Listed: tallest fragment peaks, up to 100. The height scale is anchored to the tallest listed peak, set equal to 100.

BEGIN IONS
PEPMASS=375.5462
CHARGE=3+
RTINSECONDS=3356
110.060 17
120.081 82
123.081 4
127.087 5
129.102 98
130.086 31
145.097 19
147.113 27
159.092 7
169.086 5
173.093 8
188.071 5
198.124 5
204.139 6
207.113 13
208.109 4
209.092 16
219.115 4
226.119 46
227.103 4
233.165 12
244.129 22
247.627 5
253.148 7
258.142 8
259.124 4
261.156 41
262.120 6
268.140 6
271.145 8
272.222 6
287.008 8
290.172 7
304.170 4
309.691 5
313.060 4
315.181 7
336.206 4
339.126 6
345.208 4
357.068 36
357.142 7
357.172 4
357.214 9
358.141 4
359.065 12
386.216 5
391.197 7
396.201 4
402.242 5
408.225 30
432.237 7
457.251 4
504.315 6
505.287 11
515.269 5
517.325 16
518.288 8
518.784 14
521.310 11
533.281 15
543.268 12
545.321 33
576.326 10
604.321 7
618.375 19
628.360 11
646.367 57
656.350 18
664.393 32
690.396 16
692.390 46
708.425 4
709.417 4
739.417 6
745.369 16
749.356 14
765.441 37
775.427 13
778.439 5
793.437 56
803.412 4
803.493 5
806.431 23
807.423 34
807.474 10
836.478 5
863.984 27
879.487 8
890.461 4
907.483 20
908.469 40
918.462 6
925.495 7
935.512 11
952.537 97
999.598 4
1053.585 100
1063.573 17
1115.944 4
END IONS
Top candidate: ATGRAFLFNK [99%]
PTMs: none | Chemical formula: C52H81N15O13 | Calculated monoisotopic mass: 1123.6138 Da | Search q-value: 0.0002 | Order not shown by the fragments: G3-R4
Peak annotations: [(120.081, "Imm-F"), (129.102, "y1-18"), (130.086, "y1-17"), (145.097, "a2"), (147.113, "y1"), (173.093, "b2"), (244.129, "y2-17"), (261.156, "y2"), (315.181, "TGR internal"), (386.216, "b4"), (391.197, "y3-17"), (408.225, "y3"), (432.237, "GRAF internal"), (457.251, "b5"), (518.288, "y9-18^2"), (518.784, "y9-17^2"), (521.310, "y4"), (576.326, "a6"), (604.321, "b6"), (739.417, "y6"), (935.512, "y8-17"), (952.537, "y8"), (1053.585, "y9")]

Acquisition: The sample was sourced from Homo sapiens. No digest: the peptides were measured without adding a protease. The instrument in this experiment was Orbitrap Ascend.